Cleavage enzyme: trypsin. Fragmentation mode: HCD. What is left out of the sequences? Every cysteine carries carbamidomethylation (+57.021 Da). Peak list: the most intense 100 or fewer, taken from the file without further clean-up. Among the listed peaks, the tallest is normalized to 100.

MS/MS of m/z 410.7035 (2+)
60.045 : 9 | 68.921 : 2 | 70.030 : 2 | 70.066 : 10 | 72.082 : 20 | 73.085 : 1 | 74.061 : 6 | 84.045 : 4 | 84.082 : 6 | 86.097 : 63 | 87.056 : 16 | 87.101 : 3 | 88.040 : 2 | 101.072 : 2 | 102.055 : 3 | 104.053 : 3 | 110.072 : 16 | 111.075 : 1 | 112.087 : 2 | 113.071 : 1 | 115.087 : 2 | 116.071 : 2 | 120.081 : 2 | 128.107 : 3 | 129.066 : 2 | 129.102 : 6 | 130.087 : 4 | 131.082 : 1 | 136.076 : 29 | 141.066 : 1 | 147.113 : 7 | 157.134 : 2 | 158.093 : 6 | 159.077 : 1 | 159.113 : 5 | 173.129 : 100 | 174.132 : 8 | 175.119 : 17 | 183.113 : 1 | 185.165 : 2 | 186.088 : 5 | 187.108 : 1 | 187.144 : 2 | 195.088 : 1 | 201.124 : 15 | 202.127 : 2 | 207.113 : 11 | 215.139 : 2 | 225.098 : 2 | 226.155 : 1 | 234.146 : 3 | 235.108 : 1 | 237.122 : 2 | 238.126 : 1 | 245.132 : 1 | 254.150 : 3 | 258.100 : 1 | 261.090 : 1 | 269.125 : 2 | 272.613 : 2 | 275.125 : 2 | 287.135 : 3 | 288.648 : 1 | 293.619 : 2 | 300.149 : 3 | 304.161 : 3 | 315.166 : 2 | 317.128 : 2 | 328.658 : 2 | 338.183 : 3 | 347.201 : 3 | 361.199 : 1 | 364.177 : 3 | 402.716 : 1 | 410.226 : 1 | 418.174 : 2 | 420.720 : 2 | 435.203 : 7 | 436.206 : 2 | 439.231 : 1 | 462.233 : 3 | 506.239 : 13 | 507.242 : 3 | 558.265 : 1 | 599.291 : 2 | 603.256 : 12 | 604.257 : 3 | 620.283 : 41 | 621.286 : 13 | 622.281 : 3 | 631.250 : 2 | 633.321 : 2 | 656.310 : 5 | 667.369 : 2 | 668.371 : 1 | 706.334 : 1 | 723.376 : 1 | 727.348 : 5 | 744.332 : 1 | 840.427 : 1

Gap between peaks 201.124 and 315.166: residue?
They sit 114.042 apart, and that matches asparagine (N) (residue mass 114.043).

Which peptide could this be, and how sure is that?
SLNAMER (almost certain)

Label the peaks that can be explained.
60.045 = a_1 | 84.045 = Imm-E-H2O | 86.097 = Imm-L/I | 87.056 = Imm-N | 87.101 = Imm-L/I isotope | 102.055 = Imm-E | 104.053 = Imm-M | 112.087 = Imm-R-NH3 | 158.093 = y_1-NH3 | 173.129 = a_2 | 174.132 = a_2 isotope | 175.119 = y_1 | 183.113 = b_2-H2O | 186.088 = NA internal | 201.124 = b_2 | 202.127 = b_2 isotope | 261.090 = ME internal | 287.135 = y_2-NH3 | 304.161 = y_2 | 315.166 = b_3 | 317.128 = NAM internal | 418.174 = y_3-NH3 | 435.203 = y_3 | 436.206 = y_3 isotope | 506.239 = y_4 | 507.242 = y_4 isotope | 603.256 = y_5-NH3 | 604.257 = y_5-NH3 isotope | 620.283 = y_5 | 621.286 = y_5 isotope